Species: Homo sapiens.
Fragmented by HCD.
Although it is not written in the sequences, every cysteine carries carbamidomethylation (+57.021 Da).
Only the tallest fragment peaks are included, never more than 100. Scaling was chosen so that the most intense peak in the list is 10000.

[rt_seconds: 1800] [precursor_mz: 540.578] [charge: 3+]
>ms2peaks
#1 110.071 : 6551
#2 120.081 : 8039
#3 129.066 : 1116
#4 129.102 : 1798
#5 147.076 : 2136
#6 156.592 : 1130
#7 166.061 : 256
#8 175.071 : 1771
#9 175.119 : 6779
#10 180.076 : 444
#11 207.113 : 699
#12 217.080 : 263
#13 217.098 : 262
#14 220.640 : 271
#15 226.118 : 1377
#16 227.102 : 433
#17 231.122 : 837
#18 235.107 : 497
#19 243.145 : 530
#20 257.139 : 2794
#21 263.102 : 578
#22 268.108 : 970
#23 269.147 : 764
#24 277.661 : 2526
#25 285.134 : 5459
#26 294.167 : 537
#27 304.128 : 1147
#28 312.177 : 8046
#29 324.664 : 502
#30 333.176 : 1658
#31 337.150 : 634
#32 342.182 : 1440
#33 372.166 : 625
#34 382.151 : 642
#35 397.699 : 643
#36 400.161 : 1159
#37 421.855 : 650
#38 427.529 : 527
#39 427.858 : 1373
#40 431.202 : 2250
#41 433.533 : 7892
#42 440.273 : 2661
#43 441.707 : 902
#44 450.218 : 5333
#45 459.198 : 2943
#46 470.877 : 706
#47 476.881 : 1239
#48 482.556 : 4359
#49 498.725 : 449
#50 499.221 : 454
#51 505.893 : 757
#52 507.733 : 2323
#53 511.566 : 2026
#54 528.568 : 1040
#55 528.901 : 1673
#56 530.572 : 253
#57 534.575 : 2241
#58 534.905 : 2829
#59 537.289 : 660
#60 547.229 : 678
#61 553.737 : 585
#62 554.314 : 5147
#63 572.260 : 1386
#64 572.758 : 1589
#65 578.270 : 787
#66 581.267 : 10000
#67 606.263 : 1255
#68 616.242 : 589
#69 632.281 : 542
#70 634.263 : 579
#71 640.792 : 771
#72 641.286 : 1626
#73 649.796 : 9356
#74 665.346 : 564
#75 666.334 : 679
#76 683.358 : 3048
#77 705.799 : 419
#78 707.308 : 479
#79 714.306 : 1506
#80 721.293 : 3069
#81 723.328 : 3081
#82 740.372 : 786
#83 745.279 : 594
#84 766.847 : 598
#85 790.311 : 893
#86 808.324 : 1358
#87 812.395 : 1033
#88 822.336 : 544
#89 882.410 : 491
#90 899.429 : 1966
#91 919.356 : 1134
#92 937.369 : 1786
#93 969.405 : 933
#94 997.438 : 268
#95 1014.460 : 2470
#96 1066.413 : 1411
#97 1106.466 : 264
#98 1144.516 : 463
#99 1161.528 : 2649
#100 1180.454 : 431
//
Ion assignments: 110.071: imm(H) | 120.081: imm(F) | 147.076: a2 | 156.592: y2^2+ | 175.071: b2 | 175.119: y1 | 207.113: int SF-28 | 217.080: int SE | 217.098: int SF-18 | 220.640: y3^2+ | 235.107: int SF | 243.145: int NK | 257.139: int FH-28 | 263.102: int FD | 269.147: y4-17^2+ | 277.661: y4^2+ | 285.134: int FH | 294.167: y2-18 | 304.128: b3-18 | 312.177: y2 | 333.176: y5-18^2+ | 342.182: y5^2+ | 372.166: int SFH | 397.699: y6-18^2+ | 400.161: int HFD | 431.202: a4 | 433.533: y10^3+ | 440.273: y3 | 441.707: y7-17^2+ | 450.218: y7^2+ | 459.198: b4 | 482.556: y11^3+ | 498.725: y8-18^2+ | 499.221: y8-17^2+ | 507.733: y8^2+ | 511.566: y12^3+ | 534.575: parent-18^3+ | 534.905: parent-17^3+ | 537.289: y4-17 | 547.229: int FHFD | 554.314: y4 | 572.260: y9-18^2+ | 572.758: y9-17^2+ | 578.270: a5 | 581.267: y9^2+ | 606.263: b5 | 640.792: y10-18^2+ | 641.286: y10-17^2+ | 649.796: y10^2+ | 665.346: y5-18 | 666.334: y5-17 | 683.358: y5 | 714.306: b12-18^2+ | 721.293: b6 | 723.328: y11^2+ | 766.847: y12^2+ | 790.311: b7-18 | 808.324: b7 | 812.395: y6 | 882.410: y7-17 | 899.429: y7 | 919.356: b8-18 | 937.369: b8 | 997.438: y8-17 | 1014.460: y8 | 1066.413: b9 | 1161.528: y9 | 1180.454: b10
Interpretation: SSFHFDSEENKHR - 99%
Molecular formula: C69H98N22O24
Monoisotopic mass: 1618.7124 Da
Bonds covered: 12 of 12
Protein match: Transmembrane 4 L6 family member 20 (TM4SF20, Q53R12)
Residues: 173-185
Taxon: Homo sapiens